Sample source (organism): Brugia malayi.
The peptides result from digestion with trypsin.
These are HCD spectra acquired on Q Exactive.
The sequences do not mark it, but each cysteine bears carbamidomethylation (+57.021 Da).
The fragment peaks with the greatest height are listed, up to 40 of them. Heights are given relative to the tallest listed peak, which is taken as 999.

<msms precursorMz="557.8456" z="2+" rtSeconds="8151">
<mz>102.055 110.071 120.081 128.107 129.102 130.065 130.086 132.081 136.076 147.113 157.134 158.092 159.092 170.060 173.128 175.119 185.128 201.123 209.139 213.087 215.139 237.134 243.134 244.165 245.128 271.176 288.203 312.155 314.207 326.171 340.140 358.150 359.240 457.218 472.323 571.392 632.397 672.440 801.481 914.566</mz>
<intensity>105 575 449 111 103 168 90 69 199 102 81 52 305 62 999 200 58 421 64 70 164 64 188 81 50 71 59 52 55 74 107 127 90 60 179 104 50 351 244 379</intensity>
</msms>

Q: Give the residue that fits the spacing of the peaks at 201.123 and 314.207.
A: For a gap of 113.084, the match is leucine or isoleucine (L/I), with residue mass 113.084.

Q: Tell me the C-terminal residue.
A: Arginine [R].

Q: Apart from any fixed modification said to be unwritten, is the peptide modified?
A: No modification to report.

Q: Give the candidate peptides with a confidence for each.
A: SILETVLALR - high, 99%

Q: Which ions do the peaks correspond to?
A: E immonium at 102.055, internal-LA-CO at 157.134, y1-NH3 at 158.092, a2 at 173.128, y1 at 175.119, internal-LA at 185.128, b2 at 201.123, internal-LE-CO at 215.139, internal-LE at 243.134, y2-NH3 at 271.176, y2 at 288.203, b3 at 314.207, y3 at 359.240, y4 at 472.323, y5 at 571.392, y6 at 672.440, y7 at 801.481, y8 at 914.566

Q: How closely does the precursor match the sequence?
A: The calculated m/z comes out at 557.8452, for an error of +0.8 ppm.

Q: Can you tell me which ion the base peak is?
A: m/z 173.128 is labelled a2, which refers to the first 2 residues (SI), charge 1+, minus CO.

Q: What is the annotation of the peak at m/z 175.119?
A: The ion y1 accounts for m/z 175.119: the last residue (R), charge 1+.

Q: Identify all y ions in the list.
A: y1, y2, y3, y4, y5, y6, y7 and y8.